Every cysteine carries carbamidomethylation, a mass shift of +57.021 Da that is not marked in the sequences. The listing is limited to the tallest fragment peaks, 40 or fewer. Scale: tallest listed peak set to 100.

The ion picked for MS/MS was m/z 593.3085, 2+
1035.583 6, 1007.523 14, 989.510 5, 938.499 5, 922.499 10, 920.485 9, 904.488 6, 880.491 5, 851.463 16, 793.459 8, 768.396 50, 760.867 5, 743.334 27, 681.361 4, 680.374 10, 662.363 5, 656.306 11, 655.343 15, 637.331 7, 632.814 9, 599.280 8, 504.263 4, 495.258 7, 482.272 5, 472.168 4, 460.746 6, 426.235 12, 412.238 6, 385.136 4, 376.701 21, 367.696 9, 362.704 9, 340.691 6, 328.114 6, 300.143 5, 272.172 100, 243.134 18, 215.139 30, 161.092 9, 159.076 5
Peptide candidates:
1. APALTNSPVSSAA (prob. 90%)
Formula: C50H84N14O19; Share of listed intensity explained: 15%; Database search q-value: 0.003
Annotated peaks: y2 161.09, b7 655.34, b9 851.46, b10 938.50, b7-H2O 637.33, b10-H2O 920.49, b11-H2O 1007.52

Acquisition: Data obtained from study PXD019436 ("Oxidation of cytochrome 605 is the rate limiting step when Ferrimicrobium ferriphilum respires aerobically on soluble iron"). The sample is from Ferrimicrobium acidiphilum DSM 19497. Sample conditions: strain: DSM 19497; material: cells. Proteins were subjected to digestion with trypsin. Which instrument and fragmentation? Orbitrap Fusion and HCD.